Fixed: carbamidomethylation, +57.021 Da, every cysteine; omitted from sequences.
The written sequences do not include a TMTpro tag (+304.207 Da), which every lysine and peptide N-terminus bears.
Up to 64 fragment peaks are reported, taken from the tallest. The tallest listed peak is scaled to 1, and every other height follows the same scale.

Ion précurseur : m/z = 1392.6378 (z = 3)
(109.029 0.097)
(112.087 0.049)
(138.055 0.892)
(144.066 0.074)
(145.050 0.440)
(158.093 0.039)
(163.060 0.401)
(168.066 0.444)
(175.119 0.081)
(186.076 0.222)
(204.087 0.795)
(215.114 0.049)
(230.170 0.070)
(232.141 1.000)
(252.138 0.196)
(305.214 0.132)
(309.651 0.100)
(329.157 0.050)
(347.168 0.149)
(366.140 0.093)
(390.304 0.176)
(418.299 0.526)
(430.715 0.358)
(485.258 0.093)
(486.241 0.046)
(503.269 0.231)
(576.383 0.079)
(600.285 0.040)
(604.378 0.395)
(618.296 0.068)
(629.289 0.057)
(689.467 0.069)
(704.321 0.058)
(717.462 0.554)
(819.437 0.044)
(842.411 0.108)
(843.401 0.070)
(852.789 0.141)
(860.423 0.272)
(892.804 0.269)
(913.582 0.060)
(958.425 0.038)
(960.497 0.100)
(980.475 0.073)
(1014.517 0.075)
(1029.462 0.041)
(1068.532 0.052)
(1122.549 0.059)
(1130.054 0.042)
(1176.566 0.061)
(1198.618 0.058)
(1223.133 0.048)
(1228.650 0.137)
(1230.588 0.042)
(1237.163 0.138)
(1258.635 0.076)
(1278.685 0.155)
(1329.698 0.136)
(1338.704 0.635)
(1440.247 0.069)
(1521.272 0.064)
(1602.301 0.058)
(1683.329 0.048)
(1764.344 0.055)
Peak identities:
175.119 → y1
232.141 → y2
347.168 → y3
503.269 → y4
252.138 → y4++
618.296 → y5
309.651 → y5++
860.423 → y7
430.715 → y7++
418.299 → b1
604.378 → b2
717.462 → b3
913.582 → b5
158.093 → y1-NH3
215.114 → y2-NH3
329.157 → y3-H2O
485.258 → y4-H2O
486.241 → y4-NH3
600.285 → y5-H2O
842.411 → y7-H2O
843.401 → y7-NH3
958.425 → y8-NH3
1029.462 → y9-NH3
390.304 → a1
576.383 → a2
689.467 → a3
138.055 → oxonium HexNAc fragment
144.066 → oxonium HexNAc fragment
168.066 → oxonium HexNAc-2H2O
186.076 → oxonium HexNAc-H2O
204.087 → oxonium HexNAc
366.140 → oxonium HexHexNAc
892.804 → Y1+++
960.497 → Y2+++
1014.517 → Y3+++
1068.532 → Y4+++
1122.549 → Y5+++
1237.163 → Y0++
1338.704 → Y1++
1440.247 → Y2++
1521.272 → Y3++
1602.301 → Y4++
1683.329 → Y5++
112.087 → R-NH3 immonium
305.214 → intact tag
Assignment: LWLPVN[+1702.5813]LTWADLEDRDGR 0.90
PTMs: an N-glycan of composition HexNAc2Hex8 on N6 | Precursor error: +0.4 ppm | Share of listed intensity explained: 81% | Protein match: Ceramide synthase 2 (CERS2, Q96G23) | Location: 14-31 | Organism: Homo sapiens | Residues the ladder does not order: P4-V5, N6-D11, L12-E13

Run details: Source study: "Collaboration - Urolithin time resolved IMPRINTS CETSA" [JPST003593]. Taxonomy: Homo sapiens. The sample: strain: HEK293; material: cells; fraction: 18. Digestion of the proteins employed trypsin. Spectra from Q Exactive, fragmentation method HCD.